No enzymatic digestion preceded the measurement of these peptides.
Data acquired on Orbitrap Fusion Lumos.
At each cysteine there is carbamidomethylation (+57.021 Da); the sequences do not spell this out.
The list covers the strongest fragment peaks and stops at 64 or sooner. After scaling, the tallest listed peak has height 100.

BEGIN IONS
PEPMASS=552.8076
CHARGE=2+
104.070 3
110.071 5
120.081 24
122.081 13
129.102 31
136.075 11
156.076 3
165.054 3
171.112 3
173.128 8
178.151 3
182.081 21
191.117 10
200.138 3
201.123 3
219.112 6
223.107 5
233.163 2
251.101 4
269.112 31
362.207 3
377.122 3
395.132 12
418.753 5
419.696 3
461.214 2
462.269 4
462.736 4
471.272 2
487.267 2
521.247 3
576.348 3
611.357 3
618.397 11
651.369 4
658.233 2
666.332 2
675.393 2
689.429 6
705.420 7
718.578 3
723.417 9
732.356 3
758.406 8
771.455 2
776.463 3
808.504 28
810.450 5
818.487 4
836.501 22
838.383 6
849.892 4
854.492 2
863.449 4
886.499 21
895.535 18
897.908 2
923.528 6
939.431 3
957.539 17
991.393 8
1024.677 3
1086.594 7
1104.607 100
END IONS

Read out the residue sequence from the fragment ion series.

Precursor neutral mass is 1103.601 Da (m/z 552.8076, charge state 2+).

From a start of water plus a proton (19.018), the y ions read from the C-terminal end:
y1 182.081: +163.063 = Y
y2 269.112: +87.031 = S
y(n) 758.406: +489.294 = a gap, not read here
y(n) 886.499: +128.093 = K
y(n) 957.539: +71.040 = A
Intact peptide (MH+) less the final y ion: 147.07 = F

b ions, from the N-terminus, starting at a proton (1.007):
b2 219.112: +218.105 = possibly A + F
b(n) 576.348: +357.236 = a gap, not read here
b(n) 723.417: +147.069 = F
b(n) 836.501: +113.084 = L/I
b(n) 923.528: +87.027 = S
Between the last b ion and the whole peptide (MH+ - H2O): 163.07 = Y

b 576.348 plus y 758.406 differs from the neutral mass plus two protons by 229.14 = possibly K + T

Combined: FAK<gap 229.14>FLSY. These steps give only the mass of each gap. Each L may be isoleucine.

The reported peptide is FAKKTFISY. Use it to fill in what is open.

The gap of 229.14 is KT, calculated 229.143.
Calculated mass 1103.602 Da; observed 1103.601 Da.

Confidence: very strong
Identified fragments: {"120.081": "immonium F", "136.075": "immonium Y", "182.081": "y1", "191.117": "a2", "219.112": "b2", "251.101": "y2-H2O", "269.112": "y2", "362.207": "int TFI", "418.753": "b7²⁺", "462.269": "b8²⁺", "576.348": "b5", "723.417": "b6", "758.406": "y6", "808.504": "a7", "818.487": "b7-H2O", "836.501": "b7", "886.499": "y7", "895.535": "a8", "923.528": "b8", "957.539": "y8", "1104.607": "precursor"}